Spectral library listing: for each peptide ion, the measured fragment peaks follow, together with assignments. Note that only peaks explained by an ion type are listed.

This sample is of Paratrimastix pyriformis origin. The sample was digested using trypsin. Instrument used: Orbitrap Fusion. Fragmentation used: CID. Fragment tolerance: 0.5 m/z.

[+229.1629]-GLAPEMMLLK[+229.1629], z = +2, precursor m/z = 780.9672
1274.8	5% "y9"
1185.8	20% "b9"
1161.7	34% "y8"
1090.7	100% "y7"
1073.5	4% "b8 M+1"
1072.6	17% "b8"
993.7	4% "y6"
959.5	14% "b7"
864.6	14% "y5"
828.4	12% "b6"
772.1	16% "precursor-H2O(2+)"
733.6	15% "y4"
698.4	2% "b5 M+1"
697.4	14% "b5"
602.5	18% "y3"
490.3	4% "y2 M+1"
489.3	18% "y2"
471.3	57% "b3"
443.3	10% "a3"
400.3	34% "b2"
376.3	23% "y1"
372.4	14% "a2"
287.3	14% "b1"
259.3	3% "a1"
Confidence: confident

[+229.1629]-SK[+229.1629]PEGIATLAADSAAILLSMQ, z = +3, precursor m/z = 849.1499
1200.7	21% "b20(2+)"
1135.1	52% "b19(2+)"
1034.5	13% "b17(2+)"
978.5	100% "b16(2+)"
921.7	46% "b15(2+)"
886.0	8% "b14(2+)"
807.3	10% "b12(2+)"
749.4	11% "b11(2+)"
704.5	7% "y6"
678.7	28% "b9(2+)"
621.9	3% "b8(2+)"
592.3	8% "y5 M+1"
591.3	28% "y5"
479.3	2% "y4 M+1"
478.3	8% "y4"
366.1	3% "y3 M+1"
365.2	9% "y3"
278.2	6% "y2"
Confidence: confident

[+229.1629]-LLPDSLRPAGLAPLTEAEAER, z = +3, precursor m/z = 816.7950
1435.0	1% "b12 M+1"
1433.9	1% "b12"
1424.8	8% "y14"
1087.5	2% "y10 M+1"
1086.5	3% "y10"
1073.4	6% "b19(2+)"
1015.6	11% "y9"
1008.6	2% "b7-NH3 M+1"
1007.6	3% "b7-NH3"
973.4	7% "b17(2+)"
938.0	16% "b16(2+)"
891.4	100% "y17(2+)"
873.3	4% "b15(2+)"
805.5	3% "y7"
756.4	1% "b5 M+1"
755.4	2% "b5"
717.7	19% "b12(2+)"
704.0	4% "y14-H2O(2+)"
682.2	3% "b11(2+)"
669.4	11% "b4 M+1"
668.4	35% "b4"
625.5	2% "b10(2+)"
576.3	3% "y5 M+1"
575.3	9% "y5"
513.0	14% "b7(2+)"
457.3	3% "b2 M+1"
456.3	15% "b2"
428.4	2% "a2"
375.3	5% "y3"
343.4	12% "b1"
315.3	4% "a1"
Confidence: confident